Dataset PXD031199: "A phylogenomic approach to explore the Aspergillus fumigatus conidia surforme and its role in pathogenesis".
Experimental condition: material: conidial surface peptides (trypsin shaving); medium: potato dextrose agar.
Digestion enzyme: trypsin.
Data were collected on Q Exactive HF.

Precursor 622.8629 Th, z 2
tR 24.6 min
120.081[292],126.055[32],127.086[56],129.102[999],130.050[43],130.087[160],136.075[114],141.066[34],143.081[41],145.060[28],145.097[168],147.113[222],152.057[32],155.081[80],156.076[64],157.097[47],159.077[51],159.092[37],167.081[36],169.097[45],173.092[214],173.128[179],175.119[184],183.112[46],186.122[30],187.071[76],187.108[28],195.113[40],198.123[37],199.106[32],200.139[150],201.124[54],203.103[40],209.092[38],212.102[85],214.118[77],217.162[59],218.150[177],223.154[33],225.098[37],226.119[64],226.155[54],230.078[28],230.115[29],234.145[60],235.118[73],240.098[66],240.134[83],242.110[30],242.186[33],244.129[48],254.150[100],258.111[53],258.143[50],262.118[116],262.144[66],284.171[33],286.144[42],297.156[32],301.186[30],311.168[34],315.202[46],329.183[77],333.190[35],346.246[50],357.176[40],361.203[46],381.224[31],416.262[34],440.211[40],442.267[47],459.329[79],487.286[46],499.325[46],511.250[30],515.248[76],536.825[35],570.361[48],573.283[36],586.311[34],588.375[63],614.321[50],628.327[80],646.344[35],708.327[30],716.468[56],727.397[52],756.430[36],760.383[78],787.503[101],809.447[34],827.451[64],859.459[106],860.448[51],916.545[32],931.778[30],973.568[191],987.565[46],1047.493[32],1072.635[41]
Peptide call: ATVGEAKELKAK
Reliability: confident
PTMs: none; Share of listed intensity explained: 49%; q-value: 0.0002
Ions assigned:
147.113 → y1
218.150 → y2
346.246 → y3
459.329 → y4
588.375 → y5
716.468 → y6
787.503 → y7
916.545 → y8
973.568 → y9
487.286 → y9^2+
1072.635 → y10
536.825 → y10^2+
173.092 → b2
329.183 → b4
129.102 → y1-H2O
130.087 → y1-NH3
200.139 → y2-H2O
201.124 → y2-NH3
570.361 → y5-H2O
155.081 → b2-H2O
254.150 → b3-H2O
311.168 → b4-H2O
440.211 → b5-H2O
511.250 → b6-H2O
145.097 → a2
301.186 → a4
240.098 → internal GEA-H2O
240.134 → internal TVG-H2O
258.111 → internal GEA
258.143 → internal TVG
357.176 → internal VGEA
442.267 → internal AKEL
499.325 → internal KELK